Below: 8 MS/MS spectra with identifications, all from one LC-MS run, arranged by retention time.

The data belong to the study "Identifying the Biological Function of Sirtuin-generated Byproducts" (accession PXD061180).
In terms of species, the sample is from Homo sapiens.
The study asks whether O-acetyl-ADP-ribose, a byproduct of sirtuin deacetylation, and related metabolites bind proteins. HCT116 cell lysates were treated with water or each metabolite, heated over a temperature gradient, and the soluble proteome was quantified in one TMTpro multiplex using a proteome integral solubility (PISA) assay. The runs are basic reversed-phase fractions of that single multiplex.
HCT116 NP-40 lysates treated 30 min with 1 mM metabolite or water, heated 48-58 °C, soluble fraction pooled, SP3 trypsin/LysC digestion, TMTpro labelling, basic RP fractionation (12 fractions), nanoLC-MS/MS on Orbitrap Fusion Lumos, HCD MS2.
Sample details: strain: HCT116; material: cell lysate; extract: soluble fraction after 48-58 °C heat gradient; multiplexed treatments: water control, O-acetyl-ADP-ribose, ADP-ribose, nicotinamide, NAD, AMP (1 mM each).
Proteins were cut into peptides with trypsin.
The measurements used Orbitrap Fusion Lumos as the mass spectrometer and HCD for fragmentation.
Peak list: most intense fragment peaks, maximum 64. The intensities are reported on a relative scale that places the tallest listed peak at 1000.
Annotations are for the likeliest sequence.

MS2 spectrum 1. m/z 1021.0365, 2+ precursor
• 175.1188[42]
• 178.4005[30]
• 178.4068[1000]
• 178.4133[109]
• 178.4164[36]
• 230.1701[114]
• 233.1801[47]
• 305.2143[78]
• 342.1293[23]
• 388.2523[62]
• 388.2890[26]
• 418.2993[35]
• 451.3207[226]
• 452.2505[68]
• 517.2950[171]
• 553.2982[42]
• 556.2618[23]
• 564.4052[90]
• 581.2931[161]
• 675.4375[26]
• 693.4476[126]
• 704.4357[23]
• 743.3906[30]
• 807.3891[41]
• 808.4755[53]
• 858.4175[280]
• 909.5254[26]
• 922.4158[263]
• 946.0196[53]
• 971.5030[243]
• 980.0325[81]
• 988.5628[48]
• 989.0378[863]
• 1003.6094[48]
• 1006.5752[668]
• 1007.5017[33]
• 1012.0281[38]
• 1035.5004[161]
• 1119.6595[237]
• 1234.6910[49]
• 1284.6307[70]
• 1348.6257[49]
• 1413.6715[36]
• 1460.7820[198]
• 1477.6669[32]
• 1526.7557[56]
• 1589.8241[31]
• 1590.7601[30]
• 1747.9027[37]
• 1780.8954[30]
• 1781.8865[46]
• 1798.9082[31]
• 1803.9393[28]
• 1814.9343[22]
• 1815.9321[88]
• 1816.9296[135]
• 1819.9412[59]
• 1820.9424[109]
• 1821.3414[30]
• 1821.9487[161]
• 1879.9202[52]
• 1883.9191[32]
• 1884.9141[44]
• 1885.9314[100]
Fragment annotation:
y1 +K(+304.21) 451.3207
y2 +L 564.4052
y3 +E 693.4476
y4 +D 808.4755
y5 +T 909.5254
y6 +P 1006.5752
y7 +I 1119.6595
y8 +D 1234.6910
y10 +PE 1460.7820
y11 +E 1589.8241
b1 +(+304.21)-M(+15.99) 452.2505
b2 +E 581.2931
b4 +PE 807.3891
b5 +D 922.4158
b6 +I 1035.5004
b9 +PTD 1348.6257
b10 +E 1477.6669
b11 +L 1590.7601
y3-H2O 675.4375
y6-H2O 988.5628
b2-CH4SO 517.2950
b4-CH4SO 743.3906
b5-CH4SO 858.4175
b6-CH4SO 971.5030
b9-CH4SO 1284.6307
b10-CH4SO 1413.6715
b11-CH4SO 1526.7557
a2 553.2982
a6 1007.5017
precursor-CH4SO++ 989.0378
precursor-H2O++ 1012.0281
PED internal 342.1293
PTDEL internal 556.2618
intact tag 305.2143
Proposed sequence: (+304.21)-M(+15.99)EPEDIPTDELK(+304.21) [99%]
Chemical formula: C76[13C]14H147N15[15N]4O31S | Precursor error: +0.1 ppm | Share of listed intensity explained: 63%

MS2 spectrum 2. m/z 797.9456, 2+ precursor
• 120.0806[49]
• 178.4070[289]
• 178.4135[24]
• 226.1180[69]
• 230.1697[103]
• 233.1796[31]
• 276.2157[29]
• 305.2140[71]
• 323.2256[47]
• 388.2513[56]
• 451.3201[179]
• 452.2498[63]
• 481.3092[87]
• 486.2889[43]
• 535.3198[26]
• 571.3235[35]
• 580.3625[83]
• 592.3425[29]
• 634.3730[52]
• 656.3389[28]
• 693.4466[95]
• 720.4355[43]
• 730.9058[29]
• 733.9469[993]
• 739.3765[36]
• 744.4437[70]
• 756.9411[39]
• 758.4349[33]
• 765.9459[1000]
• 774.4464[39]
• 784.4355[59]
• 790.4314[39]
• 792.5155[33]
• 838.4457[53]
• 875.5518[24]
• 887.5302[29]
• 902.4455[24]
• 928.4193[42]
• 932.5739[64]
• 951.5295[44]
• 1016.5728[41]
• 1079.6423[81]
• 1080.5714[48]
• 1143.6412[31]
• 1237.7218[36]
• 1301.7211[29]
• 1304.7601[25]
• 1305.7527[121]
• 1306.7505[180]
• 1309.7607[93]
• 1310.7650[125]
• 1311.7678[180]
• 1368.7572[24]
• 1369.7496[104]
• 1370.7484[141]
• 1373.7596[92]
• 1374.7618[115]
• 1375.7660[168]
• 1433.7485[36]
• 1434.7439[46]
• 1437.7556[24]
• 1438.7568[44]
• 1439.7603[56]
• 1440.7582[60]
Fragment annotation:
y1 +K(+304.21) 451.3201
y2 +E 580.3625
y3 +L 693.4466
y4 +V 792.5155
y7 +FGM(+15.99) 1143.6412
b1 +(+304.21)-M(+15.99) 452.2498
b3 +FG 656.3389
b5 +M(+15.99)V 902.4455
y4-NH3++ 388.2513
y5-CH4SO 875.5518
y6-CH4SO 932.5739
y7-CH4SO 1079.6423
b2-CH4SO 535.3198
b3-CH4SO 592.3425
b4-CH4SO 739.3765
b5-CH4SO 838.4457
b6-CH4SO 951.5295
b7-CH4SO 1080.5714
a2 571.3235
precursor-CH4SO++ 765.9459
F immonium 120.0806
intact tag 305.2140
Proposed sequence: (+304.21)-M(+15.99)FGM(+15.99)VLEK(+304.21) [90%]
Chemical formula: C59[13C]14H121N11[15N]4O19S2 | Precursor error: +0.7 ppm | Share of listed intensity explained: 35%

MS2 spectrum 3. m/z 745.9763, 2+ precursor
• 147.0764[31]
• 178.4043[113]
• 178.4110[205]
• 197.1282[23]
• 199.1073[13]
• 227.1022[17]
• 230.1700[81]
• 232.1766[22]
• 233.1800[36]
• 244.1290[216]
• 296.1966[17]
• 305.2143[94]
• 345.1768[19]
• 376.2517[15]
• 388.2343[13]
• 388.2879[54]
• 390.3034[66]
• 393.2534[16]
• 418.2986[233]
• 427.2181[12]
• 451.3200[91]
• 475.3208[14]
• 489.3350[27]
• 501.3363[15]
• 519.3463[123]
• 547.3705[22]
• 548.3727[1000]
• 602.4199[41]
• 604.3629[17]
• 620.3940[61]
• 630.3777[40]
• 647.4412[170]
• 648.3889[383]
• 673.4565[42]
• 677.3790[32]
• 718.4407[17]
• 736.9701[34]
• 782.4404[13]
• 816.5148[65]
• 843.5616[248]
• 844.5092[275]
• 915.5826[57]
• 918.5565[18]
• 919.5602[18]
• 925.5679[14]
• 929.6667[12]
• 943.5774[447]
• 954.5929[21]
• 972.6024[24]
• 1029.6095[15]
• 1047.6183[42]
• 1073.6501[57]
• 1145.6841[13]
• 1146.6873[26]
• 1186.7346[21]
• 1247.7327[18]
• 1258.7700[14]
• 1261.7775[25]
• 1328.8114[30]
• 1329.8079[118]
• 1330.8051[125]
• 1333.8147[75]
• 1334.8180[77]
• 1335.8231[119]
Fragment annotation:
y1 +K(+304.21) 451.3200
y2 +P 548.3727
y3 +V 647.4412
y5 +PV 843.5616
y6 +E 972.6024
y7 +T 1073.6501
b1 +(+304.21)-L 418.2986
b2 +T 519.3463
b3 +E 648.3889
b5 +PV 844.5092
b6 +V 943.5774
y6-H2O 954.5929
b2-H2O 501.3363
b3-H2O 630.3777
b6-H2O 925.5679
a1 390.3034
a3 620.3940
a5 816.5148
a6 915.5826
precursor-H2O++ 736.9701
PV internal 197.1282
EP-CO internal 199.1073
EP internal 227.1022
PVV internal 296.1966
TEPV internal 427.2181
intact tag 305.2143
Proposed sequence: (+304.21)-LTEPVVPK(+304.21) [99%]
Chemical formula: C57[13C]14H121N11[15N]4O18 | Precursor error: +1.0 ppm | Share of listed intensity explained: 67%

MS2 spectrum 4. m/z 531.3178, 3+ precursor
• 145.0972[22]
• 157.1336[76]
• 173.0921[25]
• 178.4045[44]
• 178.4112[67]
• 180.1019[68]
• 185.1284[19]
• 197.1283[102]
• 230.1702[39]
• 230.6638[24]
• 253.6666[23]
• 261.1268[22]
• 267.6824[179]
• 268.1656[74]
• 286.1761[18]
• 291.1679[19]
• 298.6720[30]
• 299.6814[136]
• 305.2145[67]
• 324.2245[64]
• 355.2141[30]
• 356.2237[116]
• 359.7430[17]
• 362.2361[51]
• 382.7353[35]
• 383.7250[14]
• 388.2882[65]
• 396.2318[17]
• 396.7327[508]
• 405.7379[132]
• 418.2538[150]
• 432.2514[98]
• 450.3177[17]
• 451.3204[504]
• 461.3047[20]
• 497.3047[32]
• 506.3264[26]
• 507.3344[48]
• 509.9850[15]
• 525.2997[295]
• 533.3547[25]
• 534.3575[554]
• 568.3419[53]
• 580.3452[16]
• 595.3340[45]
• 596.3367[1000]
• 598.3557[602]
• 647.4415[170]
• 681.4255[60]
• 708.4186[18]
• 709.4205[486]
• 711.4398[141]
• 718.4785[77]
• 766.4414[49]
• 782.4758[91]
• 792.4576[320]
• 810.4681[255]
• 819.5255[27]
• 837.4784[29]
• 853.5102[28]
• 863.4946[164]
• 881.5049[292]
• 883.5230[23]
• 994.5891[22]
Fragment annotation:
y1 +K(+304.21) 451.3204
y2 +M(+15.99) 598.3557
y2++ 299.6814
y3 +I 711.4398
y3++ 356.2237
y4 +A 782.4758
y5 +T 883.5230
b1 +(+304.21)-G 362.2361
b2 +Y 525.2997
b3 +A 596.3367
b4 +L 709.4205
b5 +T 810.4681
b6 +A 881.5049
b7 +I 994.5891
y2-CH4SO 534.3575
y2-H2O 580.3452
y2-CH4SO++ 267.6824
y2-NH3++ 291.1679
y3-CH4SO 647.4415
y3-CH4SO++ 324.2245
y4-CH4SO 718.4785
y5-CH4SO 819.5255
b5-H2O 792.4576
b6-H2O 863.4946
a2 497.3047
a3 568.3419
a4 681.4255
a6 853.5102
precursor-CH4SO+++ 509.9850
TA-CO internal 145.0972
AL-CO internal 157.1336
TA internal 173.0921
AL internal 185.1284
IM(+15.99) internal 261.1268
ALT-H2O internal 268.1656
ALT internal 286.1761
intact tag 305.2145
Proposed sequence: (+304.21)-GYALTAIM(+15.99)K(+304.21) [95%]; alternatively (+304.21)-GYALTALM(+15.99)K(+304.21) [5%]
The sequence fits with Ile and with Leu.
Chemical formula: C60[13C]14H124N12[15N]4O19S | Precursor error: +1.0 ppm | Share of listed intensity explained: 78%

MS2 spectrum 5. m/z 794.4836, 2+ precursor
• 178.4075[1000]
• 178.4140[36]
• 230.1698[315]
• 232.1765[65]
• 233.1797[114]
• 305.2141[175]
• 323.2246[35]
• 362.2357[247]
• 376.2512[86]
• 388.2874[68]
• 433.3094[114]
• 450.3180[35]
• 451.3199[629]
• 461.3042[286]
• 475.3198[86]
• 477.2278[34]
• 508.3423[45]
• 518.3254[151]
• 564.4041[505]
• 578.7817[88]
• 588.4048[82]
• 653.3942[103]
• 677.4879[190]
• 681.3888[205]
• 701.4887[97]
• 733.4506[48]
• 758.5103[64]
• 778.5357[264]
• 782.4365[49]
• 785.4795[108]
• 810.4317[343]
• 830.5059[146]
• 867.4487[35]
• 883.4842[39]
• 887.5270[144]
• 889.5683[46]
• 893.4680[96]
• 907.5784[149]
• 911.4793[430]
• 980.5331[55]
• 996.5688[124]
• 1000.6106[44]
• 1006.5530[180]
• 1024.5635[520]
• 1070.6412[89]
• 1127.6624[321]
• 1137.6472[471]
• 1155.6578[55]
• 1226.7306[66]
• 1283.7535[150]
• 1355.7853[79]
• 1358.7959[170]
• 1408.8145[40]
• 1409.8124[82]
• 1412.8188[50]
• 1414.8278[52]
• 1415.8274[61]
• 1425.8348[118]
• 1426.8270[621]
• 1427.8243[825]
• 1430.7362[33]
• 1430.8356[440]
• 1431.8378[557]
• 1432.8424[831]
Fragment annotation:
y1 +K(+304.21) 451.3199
y2 +L 564.4041
y3 +I 677.4879
y4 +T 778.5357
y5 +E 907.5784
y6 +Y 1070.6412
y7 +G 1127.6624
y8 +V 1226.7306
b1 +(+304.21)-G 362.2357
b2 +V 461.3042
b3 +G 518.3254
b4 +Y 681.3888
b5 +E 810.4317
b6 +T 911.4793
b7 +I 1024.5635
b8 +L 1137.6472
y5-H2O 889.5683
b6-H2O 893.4680
b7-H2O 1006.5530
a2 433.3094
a4 653.3942
a5 782.4365
a6 883.4842
a7 996.5688
precursor-H2O++ 785.4795
intact tag 305.2141
Proposed sequence: (+304.21)-GVGYETILK(+304.21) [99%]
Chemical formula: C61[13C]14H124N12[15N]4O20 | Precursor error: -0.2 ppm | Share of listed intensity explained: 46%

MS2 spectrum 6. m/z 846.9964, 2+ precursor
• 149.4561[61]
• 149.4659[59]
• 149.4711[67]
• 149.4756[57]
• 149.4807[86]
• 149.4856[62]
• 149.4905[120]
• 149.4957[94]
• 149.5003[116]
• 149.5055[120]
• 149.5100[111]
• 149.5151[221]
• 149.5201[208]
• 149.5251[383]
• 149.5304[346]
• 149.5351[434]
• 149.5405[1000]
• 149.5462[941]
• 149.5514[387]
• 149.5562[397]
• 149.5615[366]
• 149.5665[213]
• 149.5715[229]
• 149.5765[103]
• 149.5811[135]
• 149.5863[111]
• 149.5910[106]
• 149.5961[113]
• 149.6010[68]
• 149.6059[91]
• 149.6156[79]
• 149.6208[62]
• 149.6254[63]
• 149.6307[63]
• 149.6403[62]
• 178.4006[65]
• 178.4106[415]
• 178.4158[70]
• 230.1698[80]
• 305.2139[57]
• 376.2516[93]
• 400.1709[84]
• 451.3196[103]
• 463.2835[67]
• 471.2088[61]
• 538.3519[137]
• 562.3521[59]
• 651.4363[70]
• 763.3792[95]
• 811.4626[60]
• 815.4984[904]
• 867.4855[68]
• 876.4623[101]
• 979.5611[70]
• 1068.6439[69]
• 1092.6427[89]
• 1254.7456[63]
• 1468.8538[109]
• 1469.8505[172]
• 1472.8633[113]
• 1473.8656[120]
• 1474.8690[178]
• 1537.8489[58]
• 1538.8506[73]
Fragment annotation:
y1 +K(+304.21) 451.3196
y2 +S 538.3519
y3 +I 651.4363
b1 +(+304.21)-A 376.2516
b2 +S 463.2835
b3 +V 562.3521
intact tag 305.2139
Proposed sequence: (+304.21)-ASVGM(+15.99)YLISK(+304.21) [90%]
Chemical formula: C64[13C]14H131N13[15N]4O21S | Precursor error: +0.3 ppm | Share of listed intensity explained: 5%

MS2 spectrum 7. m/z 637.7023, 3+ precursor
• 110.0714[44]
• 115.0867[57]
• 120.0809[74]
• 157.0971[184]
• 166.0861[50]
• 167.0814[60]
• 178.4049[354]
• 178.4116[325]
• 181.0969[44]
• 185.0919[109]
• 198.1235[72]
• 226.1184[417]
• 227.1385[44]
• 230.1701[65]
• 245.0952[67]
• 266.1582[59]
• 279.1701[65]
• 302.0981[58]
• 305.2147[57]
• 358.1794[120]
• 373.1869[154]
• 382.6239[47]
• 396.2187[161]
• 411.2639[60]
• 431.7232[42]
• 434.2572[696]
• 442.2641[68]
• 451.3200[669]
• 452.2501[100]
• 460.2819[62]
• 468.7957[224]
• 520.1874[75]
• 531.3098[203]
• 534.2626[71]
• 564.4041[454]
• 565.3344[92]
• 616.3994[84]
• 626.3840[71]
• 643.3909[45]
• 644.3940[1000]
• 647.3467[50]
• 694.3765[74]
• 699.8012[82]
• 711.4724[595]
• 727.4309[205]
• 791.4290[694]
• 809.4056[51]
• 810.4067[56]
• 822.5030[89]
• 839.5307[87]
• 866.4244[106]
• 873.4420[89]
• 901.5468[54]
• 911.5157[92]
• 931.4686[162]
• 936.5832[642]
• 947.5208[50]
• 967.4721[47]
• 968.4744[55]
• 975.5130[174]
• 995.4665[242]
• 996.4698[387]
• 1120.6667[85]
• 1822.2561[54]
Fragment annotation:
y1 +K(+304.21) 451.3200
y2 +I 564.4041
y3 +F 711.4724
y4 +Q 839.5307
y5 +P 936.5832
y5++ 468.7957
y7 +PS 1120.6667
b1 +(+304.21)-E 434.2572
b2 +P 531.3098
b3 +L 644.3940
b4 +M(+15.99) 791.4290
b6 +PS 975.5130
y4-NH3 822.5030
y5-NH3++ 460.2819
b3-H2O 626.3840
b4-CH4SO 727.4309
b6-CH4SO 911.5157
a3 616.3994
a6 947.5208
PS-CO internal 157.0971
PS-H2O internal 167.0814
PS internal 185.0919
PQ-CO internal 198.1235
PQ internal 226.1184
M(+15.99)P internal 245.0952
PLM(+15.99) internal 358.1794
PQF internal 373.1869
F immonium 120.0809
intact tag 305.2147
Proposed sequence: (+304.21)-EPLM(+15.99)PSPQFIK(+304.21) [99%]
Chemical formula: C76[13C]14H145N15[15N]4O23S | Precursor error: +1.0 ppm | Share of listed intensity explained: 69%

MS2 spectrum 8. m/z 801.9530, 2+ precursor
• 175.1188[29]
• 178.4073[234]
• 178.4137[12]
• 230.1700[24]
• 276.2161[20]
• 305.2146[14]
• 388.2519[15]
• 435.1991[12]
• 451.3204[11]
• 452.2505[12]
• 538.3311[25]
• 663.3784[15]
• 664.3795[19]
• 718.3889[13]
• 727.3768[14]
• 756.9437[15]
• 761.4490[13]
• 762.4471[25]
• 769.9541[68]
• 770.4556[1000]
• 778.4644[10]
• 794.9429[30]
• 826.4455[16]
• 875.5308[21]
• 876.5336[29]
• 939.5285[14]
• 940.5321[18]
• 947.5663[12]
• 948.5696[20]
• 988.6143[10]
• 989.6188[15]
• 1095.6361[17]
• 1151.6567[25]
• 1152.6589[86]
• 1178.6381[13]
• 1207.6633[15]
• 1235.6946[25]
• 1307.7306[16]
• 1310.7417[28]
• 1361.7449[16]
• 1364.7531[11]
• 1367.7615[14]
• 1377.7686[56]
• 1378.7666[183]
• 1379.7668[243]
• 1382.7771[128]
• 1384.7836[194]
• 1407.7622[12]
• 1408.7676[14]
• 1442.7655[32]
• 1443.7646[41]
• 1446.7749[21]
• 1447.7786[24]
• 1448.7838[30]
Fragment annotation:
y1 +R 175.1188
y5 664.3795
y7 +VL 876.5336
y8 +A 947.5663
y10 +GF 1151.6567
b1 +(+304.21)-M(+15.99) 452.2505
b4 +GFA 727.3768
b5 +V 826.4455
b6 +L 939.5285
y3-NH3 435.1991
b4-CH4SO 663.3784
b5-CH4SO 762.4471
b6-CH4SO 875.5308
b7-CH4SO 988.6143
precursor-CH4SO++ 769.9541
intact tag 305.2146
Proposed sequence: (+304.21)-M(+15.99)GFAVLLVNYR [90%]
Chemical formula: C68[13C]7H120N16[15N]2O18S | Precursor error: -0.6 ppm | Share of listed intensity explained: 11%